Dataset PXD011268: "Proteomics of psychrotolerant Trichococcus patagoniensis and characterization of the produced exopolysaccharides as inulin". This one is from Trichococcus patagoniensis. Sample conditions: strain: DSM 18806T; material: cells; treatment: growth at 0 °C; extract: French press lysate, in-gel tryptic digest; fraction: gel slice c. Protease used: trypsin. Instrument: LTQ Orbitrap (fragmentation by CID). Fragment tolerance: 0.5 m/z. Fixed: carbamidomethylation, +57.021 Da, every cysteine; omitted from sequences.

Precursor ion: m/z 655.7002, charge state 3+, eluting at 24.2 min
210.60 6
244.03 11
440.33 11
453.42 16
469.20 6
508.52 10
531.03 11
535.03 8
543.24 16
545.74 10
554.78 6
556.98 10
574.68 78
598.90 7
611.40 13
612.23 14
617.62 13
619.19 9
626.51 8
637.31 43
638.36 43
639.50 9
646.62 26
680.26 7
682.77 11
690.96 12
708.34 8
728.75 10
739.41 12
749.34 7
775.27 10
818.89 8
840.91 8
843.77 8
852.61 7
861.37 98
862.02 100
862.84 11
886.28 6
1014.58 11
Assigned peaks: y6 at 637.31; y7 +A at 708.34; y12++ at 626.51; y13++ +L at 682.77; y14++ +L at 739.41; b14++ at 749.34; y6-H2O at 619.19; y2 or b2 at 244.03; y16+++ or b16+++ at 574.68; y17+++ or y12-H2O++ at 617.62; y16++ or b16++ at 861.37
Peptide call: DQPFLLKEGTKAPAPQPK
How sure: high, 90%
Theoretical neutral mass: 1964.0731 Da | Precursor mass error: +2.9 ppm | Order not fixed by the main ion series: D1-F4, K7-K11, P13-A14, P15-K18